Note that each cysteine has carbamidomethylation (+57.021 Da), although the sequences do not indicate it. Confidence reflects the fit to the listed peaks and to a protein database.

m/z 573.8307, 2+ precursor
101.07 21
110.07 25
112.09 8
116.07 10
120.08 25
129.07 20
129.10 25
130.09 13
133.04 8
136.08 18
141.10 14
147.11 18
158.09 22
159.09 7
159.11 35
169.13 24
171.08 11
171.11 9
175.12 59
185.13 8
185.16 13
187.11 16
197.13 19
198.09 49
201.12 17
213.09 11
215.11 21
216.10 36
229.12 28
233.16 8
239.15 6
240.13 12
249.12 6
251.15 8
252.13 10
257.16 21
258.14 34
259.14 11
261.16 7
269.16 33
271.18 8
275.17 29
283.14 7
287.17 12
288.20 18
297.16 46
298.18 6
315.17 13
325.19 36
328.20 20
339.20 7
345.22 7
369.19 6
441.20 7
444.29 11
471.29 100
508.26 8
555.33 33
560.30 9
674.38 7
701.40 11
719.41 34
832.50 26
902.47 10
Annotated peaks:
* 147.11 = y1
* 275.17 = y2
* 471.29 = y4
* 719.41 = y6
* 832.50 = y7
* 129.07 = b2
* 216.10 = b3
* 315.17 = b4
* 129.10 = y1-H2O
* 130.09 = y1-NH3
* 257.16 = y2-H2O
* 258.14 = y2-NH3
* 701.40 = y6-H2O
* 198.09 = b3-H2O
* 297.16 = b4-H2O
* 101.07 = a2
* 287.17 = a4
* 298.18 = internal-TPV
* 325.19 = internal-PVQ
* 120.08 = imm. F
Proposed peptides:
  GASVIFTPVQK	99%
Modified residues: none
Elemental formula: C53H87N13O15
Share of listed intensity explained: 47%
Backbone bonds with an ion: 7 of 10
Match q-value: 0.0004
From protein: ATP-dependent 6-phosphofructokinase (emp-3, Q7SI23)
Species: Neurospora crassa
Stretches of unproven order: G1-A2, F6-T7, P8-V9

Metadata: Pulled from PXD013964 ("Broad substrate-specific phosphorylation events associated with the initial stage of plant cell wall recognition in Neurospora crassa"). Sample from Neurospora crassa. The sample: strain: FGSC 2489; genotype: wild type; medium: Vogel's salts, pre-grown on 2% sucrose; treatment: cellobiose; dose: 0.5%; time: 2 minute. Digested with trypsin. The peptides were measured on Q Exactive.